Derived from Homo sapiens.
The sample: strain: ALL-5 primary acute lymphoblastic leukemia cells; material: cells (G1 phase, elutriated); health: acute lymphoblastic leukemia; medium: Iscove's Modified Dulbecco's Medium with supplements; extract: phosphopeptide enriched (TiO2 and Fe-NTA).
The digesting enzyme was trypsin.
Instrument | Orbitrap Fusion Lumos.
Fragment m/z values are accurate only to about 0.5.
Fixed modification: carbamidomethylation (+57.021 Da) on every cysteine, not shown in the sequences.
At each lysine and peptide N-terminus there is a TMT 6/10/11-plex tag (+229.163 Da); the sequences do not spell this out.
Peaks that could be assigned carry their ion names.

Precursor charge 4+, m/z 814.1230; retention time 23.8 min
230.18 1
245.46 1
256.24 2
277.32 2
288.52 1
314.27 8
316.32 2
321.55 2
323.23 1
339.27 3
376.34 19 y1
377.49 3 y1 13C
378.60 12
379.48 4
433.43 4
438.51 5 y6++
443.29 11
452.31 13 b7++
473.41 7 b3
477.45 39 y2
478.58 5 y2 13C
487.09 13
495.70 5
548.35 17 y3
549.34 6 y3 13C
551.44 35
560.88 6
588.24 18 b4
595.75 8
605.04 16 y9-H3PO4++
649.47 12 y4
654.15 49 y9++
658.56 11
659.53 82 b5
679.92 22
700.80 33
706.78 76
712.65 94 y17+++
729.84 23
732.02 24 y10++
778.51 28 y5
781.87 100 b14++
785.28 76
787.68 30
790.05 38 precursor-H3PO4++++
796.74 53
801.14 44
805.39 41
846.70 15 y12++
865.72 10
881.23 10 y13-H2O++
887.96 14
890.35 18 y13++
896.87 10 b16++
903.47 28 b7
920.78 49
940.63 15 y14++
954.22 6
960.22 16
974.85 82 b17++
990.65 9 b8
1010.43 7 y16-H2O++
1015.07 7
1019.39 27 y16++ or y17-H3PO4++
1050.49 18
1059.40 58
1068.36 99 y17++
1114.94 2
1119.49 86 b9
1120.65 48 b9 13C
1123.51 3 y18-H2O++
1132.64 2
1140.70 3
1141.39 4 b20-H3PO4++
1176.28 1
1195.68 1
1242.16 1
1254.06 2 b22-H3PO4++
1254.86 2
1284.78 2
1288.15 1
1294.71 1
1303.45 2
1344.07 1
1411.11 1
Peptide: GEGDAPFSEPGTTSTQRPS[+79.9663]S[+79.9663]PETATK
Match probability: 80%
Also possible: GEGDAPFSEPGTTSTQRPSS[+79.9663]PET[+79.9663]ATK, 5%
Protein: Serine/arginine repetitive matrix protein 2 (SRRM2, Q9UQ35); Taxon: Homo sapiens